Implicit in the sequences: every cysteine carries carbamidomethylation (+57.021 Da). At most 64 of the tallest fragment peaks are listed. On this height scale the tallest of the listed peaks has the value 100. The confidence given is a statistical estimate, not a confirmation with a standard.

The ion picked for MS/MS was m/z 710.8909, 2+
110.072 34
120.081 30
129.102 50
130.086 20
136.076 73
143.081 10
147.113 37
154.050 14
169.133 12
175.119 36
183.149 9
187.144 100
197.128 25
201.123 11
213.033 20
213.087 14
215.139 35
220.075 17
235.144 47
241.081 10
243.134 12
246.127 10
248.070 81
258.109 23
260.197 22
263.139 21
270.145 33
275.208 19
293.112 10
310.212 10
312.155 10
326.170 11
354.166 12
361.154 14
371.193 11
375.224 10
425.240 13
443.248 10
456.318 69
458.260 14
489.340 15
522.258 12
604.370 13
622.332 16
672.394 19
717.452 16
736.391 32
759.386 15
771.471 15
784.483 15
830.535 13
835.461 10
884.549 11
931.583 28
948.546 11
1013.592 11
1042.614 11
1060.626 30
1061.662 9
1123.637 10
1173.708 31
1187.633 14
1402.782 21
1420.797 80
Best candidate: SCLETLLDTIKK (0.99)
Modified residues: only the fixed ones; Calculated mass: 1419.7643 Da; Precursor mass error: +2.1 ppm; Precursor neutral mass: 1419.767 Da
Interpreted peaks:
mz,ion
147.113,y1
275.208,y2
489.340,y4
604.370,y5
717.452,y6
830.535,y7
931.583,y8
1060.626,y9
1173.708,y10
248.070,b2
361.154,b3
129.102,y1-H2O
130.086,y1-NH3
1042.614,y9-H2O
220.075,a2
443.248,int(TLLD)
458.260,int(DTIK)

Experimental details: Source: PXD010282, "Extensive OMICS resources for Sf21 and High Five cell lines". Species in the dataset: Spodoptera frugiperda and Trichoplusia ni. Experimental condition: strain: Sf21; material: cells; extract: tryptic peptides, high pH reversed-phase prefractionated; method: MaxQuant Andromeda peak list, HCD FTMS. enzyme=trypsin. Note that fragments of known charge are reported as if singly charged.